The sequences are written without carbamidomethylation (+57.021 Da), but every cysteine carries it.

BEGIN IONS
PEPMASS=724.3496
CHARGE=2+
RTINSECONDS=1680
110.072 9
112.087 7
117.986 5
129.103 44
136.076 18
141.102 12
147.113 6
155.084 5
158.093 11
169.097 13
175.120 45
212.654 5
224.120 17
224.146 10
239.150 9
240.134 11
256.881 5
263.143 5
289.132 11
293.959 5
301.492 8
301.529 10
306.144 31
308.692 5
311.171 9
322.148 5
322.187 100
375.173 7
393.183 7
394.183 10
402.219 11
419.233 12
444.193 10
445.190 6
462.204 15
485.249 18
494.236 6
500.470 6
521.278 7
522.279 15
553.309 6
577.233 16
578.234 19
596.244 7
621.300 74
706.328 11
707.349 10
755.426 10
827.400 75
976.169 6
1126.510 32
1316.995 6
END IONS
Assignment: VRNDQVDPSDFR (confidence 0.90)
Mods: none
Chemical formula: C60H94N20O22
Precursor mass error: -0.4 ppm
Bonds covered: 4 of 11
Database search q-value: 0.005
What each peak is: 175.120: y1; 322.187: y2; 621.300: y5; 485.249: b4; 827.400: b7; 1126.510: b10; 158.093: y1-NH3; 239.150: b2-NH3; 112.087: immonium R-NH3

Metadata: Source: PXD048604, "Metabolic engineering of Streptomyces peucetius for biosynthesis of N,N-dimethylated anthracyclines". Organism: Streptomyces peucetius subsp. caesius. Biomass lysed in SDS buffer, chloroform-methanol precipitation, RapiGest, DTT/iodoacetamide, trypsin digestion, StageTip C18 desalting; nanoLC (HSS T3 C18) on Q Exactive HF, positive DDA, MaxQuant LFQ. The digestion used trypsin. These are HCD spectra acquired on Q Exactive HF.